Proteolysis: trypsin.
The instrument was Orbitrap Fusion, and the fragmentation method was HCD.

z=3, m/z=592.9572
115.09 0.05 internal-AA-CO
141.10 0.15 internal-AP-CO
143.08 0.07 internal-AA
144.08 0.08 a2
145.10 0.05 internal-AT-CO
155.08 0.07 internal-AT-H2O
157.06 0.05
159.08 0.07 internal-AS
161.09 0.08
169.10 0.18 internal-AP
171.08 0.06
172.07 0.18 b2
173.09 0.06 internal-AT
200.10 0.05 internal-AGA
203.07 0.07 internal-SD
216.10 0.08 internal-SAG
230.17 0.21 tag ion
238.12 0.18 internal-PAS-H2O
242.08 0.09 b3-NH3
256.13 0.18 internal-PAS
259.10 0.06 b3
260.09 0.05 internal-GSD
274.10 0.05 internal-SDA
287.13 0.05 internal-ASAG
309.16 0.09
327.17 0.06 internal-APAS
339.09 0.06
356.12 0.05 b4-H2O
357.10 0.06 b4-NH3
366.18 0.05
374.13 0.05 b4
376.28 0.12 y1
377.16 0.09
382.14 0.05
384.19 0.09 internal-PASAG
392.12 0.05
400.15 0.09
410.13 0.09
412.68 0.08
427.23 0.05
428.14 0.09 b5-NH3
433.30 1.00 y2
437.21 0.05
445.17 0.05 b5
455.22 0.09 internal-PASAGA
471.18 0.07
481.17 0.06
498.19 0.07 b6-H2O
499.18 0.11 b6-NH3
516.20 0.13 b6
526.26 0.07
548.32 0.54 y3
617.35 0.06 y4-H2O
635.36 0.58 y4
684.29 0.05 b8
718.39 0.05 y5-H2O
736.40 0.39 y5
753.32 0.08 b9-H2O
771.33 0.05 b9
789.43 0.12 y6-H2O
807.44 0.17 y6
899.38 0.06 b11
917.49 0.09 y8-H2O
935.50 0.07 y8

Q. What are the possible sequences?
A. NGSDAAPASAGAATSDGK[+229.1629]
Confidence in the match: 99%
Other possibilities: n/a

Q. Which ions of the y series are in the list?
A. y1, y2, y3, y4, y5, y6 and y8.